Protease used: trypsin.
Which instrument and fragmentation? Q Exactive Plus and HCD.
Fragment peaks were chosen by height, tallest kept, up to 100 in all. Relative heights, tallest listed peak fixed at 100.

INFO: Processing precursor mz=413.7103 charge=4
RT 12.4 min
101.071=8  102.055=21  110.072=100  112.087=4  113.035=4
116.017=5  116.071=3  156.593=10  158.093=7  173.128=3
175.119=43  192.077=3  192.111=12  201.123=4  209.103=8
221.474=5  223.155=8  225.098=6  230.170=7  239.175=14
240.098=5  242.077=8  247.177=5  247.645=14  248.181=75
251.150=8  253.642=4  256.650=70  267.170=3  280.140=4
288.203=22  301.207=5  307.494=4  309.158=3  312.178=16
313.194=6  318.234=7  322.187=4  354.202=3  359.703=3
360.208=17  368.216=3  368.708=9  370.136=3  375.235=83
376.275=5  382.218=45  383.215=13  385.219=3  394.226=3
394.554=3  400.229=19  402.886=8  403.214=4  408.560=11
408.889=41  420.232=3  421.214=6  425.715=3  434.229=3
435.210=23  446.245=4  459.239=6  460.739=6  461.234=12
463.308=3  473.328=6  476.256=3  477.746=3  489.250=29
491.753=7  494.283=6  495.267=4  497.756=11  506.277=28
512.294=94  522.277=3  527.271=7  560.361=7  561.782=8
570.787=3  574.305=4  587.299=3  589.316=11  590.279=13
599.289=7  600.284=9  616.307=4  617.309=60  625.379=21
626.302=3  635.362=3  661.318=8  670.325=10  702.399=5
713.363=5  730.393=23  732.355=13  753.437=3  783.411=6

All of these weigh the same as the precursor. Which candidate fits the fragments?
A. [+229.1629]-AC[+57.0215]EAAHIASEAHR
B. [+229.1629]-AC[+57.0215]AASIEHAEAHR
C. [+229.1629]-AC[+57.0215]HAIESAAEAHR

It's A: [+229.1629]-AC[+57.0215]EAAHIASEAHR.

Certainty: 0.99
Fragment ions: immonium E (102.055) | immonium H (110.072) | immonium R-NH3 (112.087) | y2++ (156.593) | y1-NH3+ (158.093) | y1+ (175.119) | y3++ (192.111) | tag ion (230.170) | internal AAH (280.140) | b1+ (301.207) | y8+++ (307.494) | y2+ (312.178) | internal AHI (322.187) | y3+ (383.215) | b6++ (435.210) | y8++ (460.739) | b2+ (461.234) | b7++ (491.753) | b8++ (527.271) | b9-H2O++ (561.782) | b9++ (570.787) | b3+ (590.279) | y5+ (599.289) | b10-H2O++ (626.302) | b4+ (661.318) | y6+ (670.325) | b5+ (732.355) | y7+ (783.411)